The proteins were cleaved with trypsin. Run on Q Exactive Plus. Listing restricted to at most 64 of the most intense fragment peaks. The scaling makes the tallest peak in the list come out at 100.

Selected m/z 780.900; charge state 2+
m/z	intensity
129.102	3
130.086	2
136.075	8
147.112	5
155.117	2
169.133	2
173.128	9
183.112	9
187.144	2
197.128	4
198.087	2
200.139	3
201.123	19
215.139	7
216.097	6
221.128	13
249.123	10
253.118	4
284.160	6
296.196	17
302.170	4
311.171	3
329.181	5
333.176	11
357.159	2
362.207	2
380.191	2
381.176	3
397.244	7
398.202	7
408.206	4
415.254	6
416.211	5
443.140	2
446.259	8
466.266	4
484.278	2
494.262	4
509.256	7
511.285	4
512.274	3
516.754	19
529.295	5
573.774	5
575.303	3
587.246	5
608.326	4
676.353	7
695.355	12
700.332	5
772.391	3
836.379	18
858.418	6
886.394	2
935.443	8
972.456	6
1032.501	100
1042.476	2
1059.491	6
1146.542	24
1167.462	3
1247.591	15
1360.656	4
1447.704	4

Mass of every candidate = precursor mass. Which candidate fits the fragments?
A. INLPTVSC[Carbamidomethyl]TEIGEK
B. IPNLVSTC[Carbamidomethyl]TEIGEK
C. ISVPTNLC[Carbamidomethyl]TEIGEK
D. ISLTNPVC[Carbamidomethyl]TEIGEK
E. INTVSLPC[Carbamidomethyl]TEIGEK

Candidate D, ISLTNPVC[Carbamidomethyl]TEIGEK. Ion types: b and y; matched: 7 for A, 7 for B, 10 for C, 16 for D and 8 for E.

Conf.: secure
Assigned peaks: y1 at 147.11, y3 at 333.18, y4 at 446.26, y5 at 575.30, y6 at 676.35, y7 at 836.38, y8 at 935.44, y9 at 1032.50, y9 2+ at 516.75, y10 at 1146.54, y10 2+ at 573.77, y11 at 1247.59, y13 at 1447.70, b2 at 201.12, b4 at 415.25, b5 at 529.30, y1-H2O at 129.10, y1-NH3 at 130.09, b2-H2O at 183.11, b3-H2O at 296.20, b4-H2O at 397.24, b5-H2O at 511.29, b5-NH3 at 512.27, a2 at 173.13, precursor-NH3 2+ at 772.39, internal PV-CO at 169.13, internal LT-CO at 187.14, internal PV at 197.13, internal TN-H2O at 198.09, internal LT at 215.14, internal TN at 216.10, internal SLT-H2O at 284.16, internal SLT at 302.17, internal NPV at 311.17, internal LTN at 329.18, internal PVC[Carbamidomethyl] at 357.16, internal SLTN at 416.21, internal PVC[Carbamidomethyl]TE at 587.25, internal PVC[Carbamidomethyl]TEI at 700.33